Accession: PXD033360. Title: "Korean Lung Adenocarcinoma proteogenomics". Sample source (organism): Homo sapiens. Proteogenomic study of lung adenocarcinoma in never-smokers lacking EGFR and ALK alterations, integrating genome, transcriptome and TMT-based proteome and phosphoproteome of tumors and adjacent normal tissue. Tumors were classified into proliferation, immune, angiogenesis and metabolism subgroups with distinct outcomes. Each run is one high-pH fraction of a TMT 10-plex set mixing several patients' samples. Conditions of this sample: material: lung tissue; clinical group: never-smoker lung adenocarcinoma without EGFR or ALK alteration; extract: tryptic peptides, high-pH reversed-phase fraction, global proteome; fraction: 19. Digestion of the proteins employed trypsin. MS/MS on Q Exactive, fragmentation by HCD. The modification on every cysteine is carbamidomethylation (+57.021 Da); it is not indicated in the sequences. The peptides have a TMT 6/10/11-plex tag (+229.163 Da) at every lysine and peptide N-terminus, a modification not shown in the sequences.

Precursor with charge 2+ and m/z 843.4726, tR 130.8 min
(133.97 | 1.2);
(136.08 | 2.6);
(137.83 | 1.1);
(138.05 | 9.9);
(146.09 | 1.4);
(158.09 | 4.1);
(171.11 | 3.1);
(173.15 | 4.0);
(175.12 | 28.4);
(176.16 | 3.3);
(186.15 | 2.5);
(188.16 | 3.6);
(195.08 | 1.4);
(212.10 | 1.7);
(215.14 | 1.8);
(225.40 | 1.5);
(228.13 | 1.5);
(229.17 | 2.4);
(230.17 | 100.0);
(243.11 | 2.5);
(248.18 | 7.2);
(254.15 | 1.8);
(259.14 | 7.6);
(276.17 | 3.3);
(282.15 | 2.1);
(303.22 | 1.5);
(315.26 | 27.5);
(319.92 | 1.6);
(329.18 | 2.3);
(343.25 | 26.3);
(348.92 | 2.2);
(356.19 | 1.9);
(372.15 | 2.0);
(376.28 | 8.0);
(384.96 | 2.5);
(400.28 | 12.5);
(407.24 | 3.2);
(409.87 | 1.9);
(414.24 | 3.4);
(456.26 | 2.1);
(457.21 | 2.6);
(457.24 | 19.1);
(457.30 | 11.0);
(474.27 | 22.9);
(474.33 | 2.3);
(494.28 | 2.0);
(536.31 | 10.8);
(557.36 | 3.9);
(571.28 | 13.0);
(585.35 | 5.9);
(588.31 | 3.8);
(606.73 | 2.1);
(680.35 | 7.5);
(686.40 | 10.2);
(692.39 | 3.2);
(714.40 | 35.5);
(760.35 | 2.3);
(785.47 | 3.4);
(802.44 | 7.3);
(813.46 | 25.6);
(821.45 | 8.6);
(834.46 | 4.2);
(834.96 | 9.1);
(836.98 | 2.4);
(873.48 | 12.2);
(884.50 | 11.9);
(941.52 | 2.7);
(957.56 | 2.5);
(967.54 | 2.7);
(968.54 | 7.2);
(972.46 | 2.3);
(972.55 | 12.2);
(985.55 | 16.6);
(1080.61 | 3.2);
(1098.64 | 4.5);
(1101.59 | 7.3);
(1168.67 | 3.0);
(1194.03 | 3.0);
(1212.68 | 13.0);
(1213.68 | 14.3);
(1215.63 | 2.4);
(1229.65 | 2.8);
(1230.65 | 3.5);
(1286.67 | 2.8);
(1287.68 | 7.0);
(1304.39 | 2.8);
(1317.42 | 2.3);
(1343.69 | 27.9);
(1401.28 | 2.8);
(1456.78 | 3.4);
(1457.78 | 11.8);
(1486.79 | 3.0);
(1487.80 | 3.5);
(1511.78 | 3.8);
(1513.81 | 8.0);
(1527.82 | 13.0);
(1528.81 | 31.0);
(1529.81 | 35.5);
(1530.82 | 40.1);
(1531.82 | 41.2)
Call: LGGQEVATLNPTTR (prob. 99%)
PTMs: only the fixed ones
Chemical formula: C69[13C]4H125N20[15N]O24
Calculated monoisotopic mass: 1684.9311 Da
Error: -0.3 ppm
Explained intensity: 61%
Backbone bonds with an ion: 12 of 13
Taxon: Homo sapiens
Stretches of unproven order: P11-T12
What each peak is: 158.09 [y1-NH3] | 171.11 [internal-VA] | 175.12 [y1] | 212.10 [internal-NP] | 215.14 [internal-TL] | 228.13 [internal-LN] | 230.17 [whole tag] | 243.11 [internal-GGQ] | 259.14 [y2-NH3] | 276.17 [y2] | 315.26 [a1] | 329.18 [internal-TLN] | 343.25 [b1] | 372.15 [internal-GGQE] | 400.28 [b2] | 456.26 [y4-H2O] | 457.24 [y4-NH3] | 457.30 [b3] | 474.27 [y4] | 557.36 [a4] | 571.28 [y5-NH3] | 585.35 [b4] | 588.31 [y5] | 686.40 [a5] | 714.40 [b5] | 785.47 [a6] | 802.44 [y7] | 813.46 [b6] | 834.46 [precursor-H2O++] | 834.96 [precursor-NH3++] | 873.48 [y8] | 884.50 [b7] | 957.56 [a8] | 967.54 [b8-H2O] | 972.55 [y9] | 985.55 [b8] | 1098.64 [b9] | 1101.59 [y10] | 1212.68 [b10] | 1213.68 [b10 isotope] | 1229.65 [y11] | 1230.65 [y11 isotope] | 1286.67 [y12] | 1343.69 [y13]